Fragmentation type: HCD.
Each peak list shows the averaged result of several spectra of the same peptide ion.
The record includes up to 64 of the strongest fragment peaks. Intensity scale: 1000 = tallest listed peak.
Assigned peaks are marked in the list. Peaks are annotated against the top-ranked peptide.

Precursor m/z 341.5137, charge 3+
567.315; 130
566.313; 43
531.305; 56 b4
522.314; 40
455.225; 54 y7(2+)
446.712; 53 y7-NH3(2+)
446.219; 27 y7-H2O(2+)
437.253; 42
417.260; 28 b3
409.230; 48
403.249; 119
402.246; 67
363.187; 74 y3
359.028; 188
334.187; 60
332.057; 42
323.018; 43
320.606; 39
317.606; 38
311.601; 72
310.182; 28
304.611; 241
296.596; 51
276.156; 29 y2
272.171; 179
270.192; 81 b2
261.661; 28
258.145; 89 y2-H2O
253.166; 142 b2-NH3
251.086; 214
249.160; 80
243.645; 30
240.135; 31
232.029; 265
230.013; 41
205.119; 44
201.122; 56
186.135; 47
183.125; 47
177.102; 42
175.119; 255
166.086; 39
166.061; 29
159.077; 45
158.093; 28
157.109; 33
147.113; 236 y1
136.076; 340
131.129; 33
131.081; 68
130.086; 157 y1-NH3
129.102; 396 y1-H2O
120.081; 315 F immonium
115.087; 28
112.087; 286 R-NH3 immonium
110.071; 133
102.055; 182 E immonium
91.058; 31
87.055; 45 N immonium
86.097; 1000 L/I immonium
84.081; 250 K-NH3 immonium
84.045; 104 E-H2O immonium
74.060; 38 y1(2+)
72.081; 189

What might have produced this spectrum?
* IRFNESEK (near certain, 99%)

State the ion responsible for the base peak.
m/z 86.097 is due to L/I immonium, that is, the immonium ion of leucine or isoleucine.

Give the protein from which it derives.
D-alanyl-D-alanine carboxypeptidase DacC (dacC, P08506), residues 269 to 276.

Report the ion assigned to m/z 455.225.
For m/z 455.225, the assignment is y7(2+): the last 7 residues (RFNESEK), charge 2+.

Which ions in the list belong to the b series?
b2, b3 and b4.